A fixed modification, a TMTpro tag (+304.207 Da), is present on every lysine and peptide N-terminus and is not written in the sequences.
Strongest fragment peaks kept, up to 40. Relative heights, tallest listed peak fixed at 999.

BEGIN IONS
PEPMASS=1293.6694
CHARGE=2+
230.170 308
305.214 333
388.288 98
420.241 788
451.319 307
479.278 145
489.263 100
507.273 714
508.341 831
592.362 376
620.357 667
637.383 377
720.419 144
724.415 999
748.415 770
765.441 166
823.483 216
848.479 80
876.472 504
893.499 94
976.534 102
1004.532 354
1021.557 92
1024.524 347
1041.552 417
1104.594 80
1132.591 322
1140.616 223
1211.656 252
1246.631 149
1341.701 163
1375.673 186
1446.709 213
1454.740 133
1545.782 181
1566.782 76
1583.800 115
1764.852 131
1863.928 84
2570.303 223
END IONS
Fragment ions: 305.214 [whole tag] | 420.241 [b1] | 451.319 [y1] | 479.278 [a2] | 489.263 [b2-H2O] | 507.273 [b2] | 508.341 [y2] | 592.362 [a3] | 620.357 [b3] | 637.383 [y3] | 720.419 [a4] | 724.415 [y4] | 748.415 [b4] | 823.483 [y5] | 848.479 [a5] | 876.472 [b5] | 976.534 [a6] | 1004.532 [b6] | 1024.524 [y6-NH3] | 1041.552 [y6] | 1104.594 [a7] | 1132.591 [b7] | 1140.616 [y7] | 1211.656 [y8] | 1246.631 [b8] | 1375.673 [b9] | 1446.709 [b10] | 1454.740 [y10] | 1545.782 [b11]
Top candidate: DSIQQQQNEAVW(diox)VSEGK (0.90)
Modifications: dioxidation on W12
Calculated monoisotopic mass: 2585.3219 Da
Residues the ladder does not order: none

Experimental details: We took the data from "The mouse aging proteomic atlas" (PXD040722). The sample material stems from Mus musculus. Recorded for this sample: strain: C57BL/6J; genotype: wild type; mixed in run: ages 6, 15, 24 and 30 months. Protease for the digest: trypsin. Acquisition instrument: Orbitrap Fusion Lumos.